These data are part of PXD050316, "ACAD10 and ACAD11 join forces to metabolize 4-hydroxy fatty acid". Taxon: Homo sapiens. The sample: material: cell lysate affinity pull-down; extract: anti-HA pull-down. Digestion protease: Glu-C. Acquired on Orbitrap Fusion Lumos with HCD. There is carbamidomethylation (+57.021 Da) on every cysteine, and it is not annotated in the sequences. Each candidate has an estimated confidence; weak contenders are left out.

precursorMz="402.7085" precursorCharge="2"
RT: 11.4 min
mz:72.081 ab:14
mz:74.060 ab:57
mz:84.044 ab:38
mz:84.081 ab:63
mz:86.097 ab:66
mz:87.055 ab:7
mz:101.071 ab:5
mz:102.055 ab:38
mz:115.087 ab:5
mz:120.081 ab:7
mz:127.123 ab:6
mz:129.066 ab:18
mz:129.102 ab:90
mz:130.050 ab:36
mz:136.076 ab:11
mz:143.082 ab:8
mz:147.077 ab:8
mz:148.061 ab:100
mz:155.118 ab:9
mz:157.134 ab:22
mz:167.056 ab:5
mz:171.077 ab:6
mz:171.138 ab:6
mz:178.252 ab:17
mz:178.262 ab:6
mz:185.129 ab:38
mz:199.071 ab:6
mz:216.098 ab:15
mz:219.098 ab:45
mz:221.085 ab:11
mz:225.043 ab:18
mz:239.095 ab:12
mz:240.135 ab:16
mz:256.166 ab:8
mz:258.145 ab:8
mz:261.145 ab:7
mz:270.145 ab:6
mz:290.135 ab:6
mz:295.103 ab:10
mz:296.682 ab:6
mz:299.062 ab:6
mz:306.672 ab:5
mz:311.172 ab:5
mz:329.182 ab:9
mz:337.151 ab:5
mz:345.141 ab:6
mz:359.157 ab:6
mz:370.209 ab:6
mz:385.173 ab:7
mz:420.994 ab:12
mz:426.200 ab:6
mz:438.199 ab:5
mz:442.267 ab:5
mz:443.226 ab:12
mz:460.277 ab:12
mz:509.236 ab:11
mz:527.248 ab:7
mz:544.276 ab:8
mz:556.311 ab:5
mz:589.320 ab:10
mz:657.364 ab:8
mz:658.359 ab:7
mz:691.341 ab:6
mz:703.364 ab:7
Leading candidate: TNEKALE
ID confidence: firm
Competing matches: -
Calculated monoisotopic mass: 803.4025 Da; Matched intensity: 50%; Order not shown by the fragments: K4-A5
Peak assignments:
- y1, 148.06
- immonium L/I, 86.10
- immonium K-NH3, 84.08
- a1, 74.06
- immonium E-H2O, 84.04
- immonium E, 102.06
- y1-H2O, 130.05
- b2, 216.10
- internal-NEKA, 443.23
- y4, 460.28
- y5, 589.32
- b6^2, 329.18
- b5, 544.28
- b6, 657.36
- b5-NH3, 527.25
- y2, 261.15
- immonium N, 87.06
- y6, 703.36
- b3, 345.14
- b2-NH3, 199.07
- y4-H2O, 442.27